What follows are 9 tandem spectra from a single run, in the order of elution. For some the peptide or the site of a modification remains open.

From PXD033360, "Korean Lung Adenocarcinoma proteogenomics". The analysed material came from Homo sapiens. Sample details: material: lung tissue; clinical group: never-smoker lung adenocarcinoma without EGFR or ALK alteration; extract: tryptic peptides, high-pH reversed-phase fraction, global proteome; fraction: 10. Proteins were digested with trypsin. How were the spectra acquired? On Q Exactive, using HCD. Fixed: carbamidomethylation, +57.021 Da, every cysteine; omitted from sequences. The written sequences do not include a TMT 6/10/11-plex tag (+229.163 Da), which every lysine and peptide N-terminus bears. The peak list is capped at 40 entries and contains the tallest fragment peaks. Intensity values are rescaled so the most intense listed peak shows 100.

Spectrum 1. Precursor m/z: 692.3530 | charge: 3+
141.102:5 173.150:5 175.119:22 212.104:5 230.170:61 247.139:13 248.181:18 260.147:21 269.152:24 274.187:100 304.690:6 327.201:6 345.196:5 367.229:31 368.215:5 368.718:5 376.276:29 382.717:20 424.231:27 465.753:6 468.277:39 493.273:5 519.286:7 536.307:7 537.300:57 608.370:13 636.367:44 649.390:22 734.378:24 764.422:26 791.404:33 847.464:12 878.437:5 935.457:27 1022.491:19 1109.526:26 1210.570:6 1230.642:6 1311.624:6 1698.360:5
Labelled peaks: y1 = 175.119; y2 = 274.187; y6 = 734.378; y7 = 791.404; y8 = 878.437; y9 = 935.457; y10 = 1022.491; y11 = 1109.526; y12 = 1210.570; y13 = 1311.624; b1 = 367.229; b2 = 468.277; b3 = 537.300; b3(2+) = 269.152; b4 = 636.367; b5 = 764.422; b5(2+) = 382.717; b3-H2O = 519.286; b3-H2O(2+) = 260.147; b6-H2O = 847.464; b6-H2O(2+) = 424.231; a4 = 608.370; whole tag = 230.170
Suggested sequence: HTS(-h2o)VQTTSSGSGPFTDVR
Reliability: highly likely, 85%
Close rivals: something unlisted, less likely, 15%
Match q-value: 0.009
Observed mass: 2074.037 Da
Order not fixed by the main ion series: P13-D16

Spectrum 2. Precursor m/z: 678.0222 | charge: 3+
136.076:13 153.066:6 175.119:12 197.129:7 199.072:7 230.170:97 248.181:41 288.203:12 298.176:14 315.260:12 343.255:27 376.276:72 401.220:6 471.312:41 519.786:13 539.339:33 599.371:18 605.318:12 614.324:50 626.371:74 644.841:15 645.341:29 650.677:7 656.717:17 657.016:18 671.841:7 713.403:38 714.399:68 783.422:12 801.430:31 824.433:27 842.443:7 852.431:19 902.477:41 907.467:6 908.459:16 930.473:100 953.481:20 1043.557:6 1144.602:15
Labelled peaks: y1 = 376.276; y2 = 539.339; y3 = 626.371; y4 = 713.403; y5 = 842.443; b1 = 343.255; b2 = 471.312; b3 = 599.371; b4 = 714.399; b5 = 801.430; b6 = 930.473; b7 = 1043.557; y5-H2O = 824.433; b5-H2O = 783.422; a1 = 315.260; a6 = 902.477; immonium Y = 136.076; whole tag = 230.170
Suggested sequence: LQQDSEIM(ox)ESSYK
Reliability: highly likely, 90%
Close rivals: none
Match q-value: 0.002
Observed mass: 2031.045 Da
Order not fixed by the main ion series: none

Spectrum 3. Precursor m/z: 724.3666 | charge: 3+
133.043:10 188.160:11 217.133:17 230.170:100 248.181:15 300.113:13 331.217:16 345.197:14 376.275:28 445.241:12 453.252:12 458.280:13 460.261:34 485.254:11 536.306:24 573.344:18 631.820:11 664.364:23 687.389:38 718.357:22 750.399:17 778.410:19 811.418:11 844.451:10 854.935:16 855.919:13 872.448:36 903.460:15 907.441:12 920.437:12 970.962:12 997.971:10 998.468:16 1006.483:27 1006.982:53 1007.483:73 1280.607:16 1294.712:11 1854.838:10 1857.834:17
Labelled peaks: y1 = 376.275; y2 = 536.306; y4 = 664.364; y5 = 778.410; y6 = 907.441; y9 = 1280.607; b1 = 331.217; b2 = 460.261; b3 = 573.344; b5(2+) = 445.241; b8(2+) = 631.820; b5-NH3 = 872.448; b6-NH3(2+) = 485.254; immonium C(cam) = 133.043; whole tag = 230.170
Suggested sequence: TELCRPFEENGACK picked at isotope +2
Reliability: almost certain, 99%
Close rivals: none
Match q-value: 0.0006
Observed mass: 2170.078 Da (M+2 peak)
Order not fixed by the main ion series: C4-R5, P6-E8, G11-A12

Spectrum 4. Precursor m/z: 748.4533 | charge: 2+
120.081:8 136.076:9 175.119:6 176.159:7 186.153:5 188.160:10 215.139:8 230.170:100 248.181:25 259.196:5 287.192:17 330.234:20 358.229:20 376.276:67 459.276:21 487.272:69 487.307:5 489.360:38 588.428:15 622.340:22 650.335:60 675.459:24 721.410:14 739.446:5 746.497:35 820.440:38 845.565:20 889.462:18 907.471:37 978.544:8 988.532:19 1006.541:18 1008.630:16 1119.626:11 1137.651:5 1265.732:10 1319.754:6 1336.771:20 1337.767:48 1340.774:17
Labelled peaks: y1 = 376.276; y2 = 489.360; y3 = 588.428; y4 = 675.459; y5 = 746.497; y6 = 845.565; y7 = 1008.630; b1 = 287.192; b2 = 358.229; b3 = 487.272; b4 = 650.335; b6 = 820.440; b7 = 907.471; b8 = 1006.541; b9 = 1119.626; b7-H2O = 889.462; b8-H2O = 988.532; a1 = 259.196; a2 = 330.234; a3 = 459.276; a4 = 622.340; a8 = 978.544; immonium Y = 136.076; whole tag = 230.170
Suggested sequence: GAEYVASVLK picked at isotope +1
Reliability: almost certain, 99%
Close rivals: none
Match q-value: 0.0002
Observed mass: 1494.892 Da (M+1 peak)
Order not fixed by the main ion series: none

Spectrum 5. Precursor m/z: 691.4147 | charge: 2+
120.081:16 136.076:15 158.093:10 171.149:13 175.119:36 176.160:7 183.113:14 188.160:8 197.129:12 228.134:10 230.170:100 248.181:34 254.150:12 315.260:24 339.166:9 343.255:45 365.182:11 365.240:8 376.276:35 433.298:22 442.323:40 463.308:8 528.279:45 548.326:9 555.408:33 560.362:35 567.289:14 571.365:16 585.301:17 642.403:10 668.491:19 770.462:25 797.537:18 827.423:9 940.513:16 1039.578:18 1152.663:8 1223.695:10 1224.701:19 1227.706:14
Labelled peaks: y1 = 175.119; y4 = 528.279; y5 = 585.301; y7 = 827.423; y8 = 940.513; y9 = 1039.578; b1 = 343.255; b2 = 442.323; b3 = 555.408; b4 = 668.491; b5 = 797.537; y1-NH3 = 158.093; y5-H2O = 567.289; a1 = 315.260; whole tag = 230.170
Suggested sequence: LVILEGE(-h2o)LER
Reliability: about even, 45%
Close rivals: LVILEGELE(-h2o)R, about even, 45%
Observed mass: 1380.815 Da

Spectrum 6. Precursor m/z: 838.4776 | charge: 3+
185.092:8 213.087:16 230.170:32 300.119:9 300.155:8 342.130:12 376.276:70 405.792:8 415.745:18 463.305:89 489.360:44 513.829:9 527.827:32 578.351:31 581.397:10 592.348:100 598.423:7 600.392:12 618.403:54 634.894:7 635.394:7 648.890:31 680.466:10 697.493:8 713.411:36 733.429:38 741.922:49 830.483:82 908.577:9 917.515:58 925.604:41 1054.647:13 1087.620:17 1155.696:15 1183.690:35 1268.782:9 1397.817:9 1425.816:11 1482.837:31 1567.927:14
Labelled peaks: y1 = 376.276; y2 = 489.360; y3 = 618.403; y4 = 733.429; y5 = 830.483; y5(2+) = 415.745; y6 = 917.515; y8 = 1087.620; b3 = 598.423; b4 = 697.493; b5(2+) = 405.792; b6 = 925.604; b6(2+) = 463.305; b7 = 1054.647; b7(2+) = 527.827; b8 = 1183.690; b8(2+) = 592.348; b9(2+) = 648.890; b10 = 1425.816; b10(2+) = 713.411; b11 = 1482.837; b11(2+) = 741.922; y3-H2O = 600.392; b3-NH3 = 581.397; b4-NH3 = 680.466; b6-NH3 = 908.577; a8 = 1155.696; a10 = 1397.817; internal SP = 185.092; internal PD = 213.087; internal SPD = 300.119; internal LEG = 300.155; internal PDE = 342.130; whole tag = 230.170
Suggested sequence: RLVVLDEELEGISPDELK picked at isotope +1
Reliability: almost certain, 99%
Close rivals: none
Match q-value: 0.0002
Observed mass: 2512.411 Da (M+1 peak)
Order not fixed by the main ion series: R1-V3

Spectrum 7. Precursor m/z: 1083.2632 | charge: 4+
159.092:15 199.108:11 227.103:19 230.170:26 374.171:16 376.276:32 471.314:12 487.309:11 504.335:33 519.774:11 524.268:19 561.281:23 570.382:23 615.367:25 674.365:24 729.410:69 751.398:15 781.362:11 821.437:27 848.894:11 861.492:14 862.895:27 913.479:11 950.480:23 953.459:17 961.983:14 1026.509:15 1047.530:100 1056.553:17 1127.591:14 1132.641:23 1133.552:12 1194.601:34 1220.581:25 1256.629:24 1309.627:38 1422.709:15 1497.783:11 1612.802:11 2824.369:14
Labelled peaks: y1 = 376.276; y2 = 504.335; y4 = 751.398; y6 = 953.459; b2 = 471.314; b3 = 570.382; b10 = 1220.581; y2-NH3 = 487.309; immonium W = 159.092; whole tag = 230.170
Suggested sequence: QLVSCSSDGGIAVWN(deam)MDVSREEAPQWLESDSCQK picked at isotope +2
Reliability: about even, 40%
Close rivals: QLVSCSSDGGIAVWNMDVSREEAPQ(deam)WLESDSCQK picked at isotope +2, less likely, 10%; QLVSCSSDGGIAVWNMDVSREEAPQWLESDSCQK picked at isotope +3, less likely, 5%; something unlisted, about even, 45%
Observed mass: 4329.024 Da (M+2 peak)

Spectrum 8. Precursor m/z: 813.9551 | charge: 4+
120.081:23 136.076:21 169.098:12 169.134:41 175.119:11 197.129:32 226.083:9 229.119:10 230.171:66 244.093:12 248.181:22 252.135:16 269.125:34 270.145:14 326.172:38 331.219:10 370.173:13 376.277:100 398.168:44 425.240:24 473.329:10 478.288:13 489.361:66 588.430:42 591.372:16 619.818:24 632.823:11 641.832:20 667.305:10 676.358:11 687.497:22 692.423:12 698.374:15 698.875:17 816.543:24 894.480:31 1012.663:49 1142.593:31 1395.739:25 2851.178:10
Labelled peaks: y1 = 376.277; y2 = 489.361; y3 = 588.430; y4 = 687.497; y5 = 816.543; y7 = 1012.663; b1 = 331.219; b2 = 478.288; b3 = 591.372; b4 = 692.423; b6 = 894.480; internal PA = 169.098; internal PV-CO = 169.134; internal PV = 197.129; internal NE-H2O = 226.083; internal VE = 229.119; internal NE = 244.093; internal PAT-H2O = 252.135; internal PAT = 270.145; internal PVE = 326.172; internal PVEV = 425.240; immonium F = 120.081; whole tag = 230.171
Suggested sequence: TFITSDFMTGIPATP(ox)GNEIPVEVVLK picked at isotope +2
Reliability: about even, 55%
Close rivals: TFITSDFM(ox)TGIPATPGNEIPVEVVLK picked at isotope +2, less likely, 25%; something unlisted, less likely, 20%
Observed mass: 3251.791 Da (M+2 peak)

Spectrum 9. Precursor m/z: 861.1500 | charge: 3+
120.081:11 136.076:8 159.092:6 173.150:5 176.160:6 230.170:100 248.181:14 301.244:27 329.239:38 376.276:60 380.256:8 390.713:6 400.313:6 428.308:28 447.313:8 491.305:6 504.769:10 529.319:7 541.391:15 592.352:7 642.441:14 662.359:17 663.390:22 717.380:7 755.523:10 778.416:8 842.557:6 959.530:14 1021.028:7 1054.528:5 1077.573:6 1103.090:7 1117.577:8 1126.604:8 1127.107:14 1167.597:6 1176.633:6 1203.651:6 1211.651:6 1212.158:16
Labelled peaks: y1 = 376.276; y2 = 491.305; y3 = 592.352; y4 = 663.390; y5 = 778.416; y7 = 1054.528; y9(2+) = 662.359; y18(2+) = 1126.604; b1 = 329.239; b2 = 428.308; b3 = 541.391; b4 = 642.441; b5 = 755.523; b6 = 842.557; b15(2+) = 959.530; b18(2+) = 1103.090; a1 = 301.244; a2 = 400.313; immonium F = 120.081; whole tag = 230.170; y18(2+)+i = 1127.107
Suggested sequence: VVLTLSTQADRLFEDATDK picked at isotope +1
Reliability: almost certain, 99%
Close rivals: none
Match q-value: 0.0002
Observed mass: 2580.428 Da (M+1 peak)
Order not fixed by the main ion series: T7-D10, R11-L12, F13-E14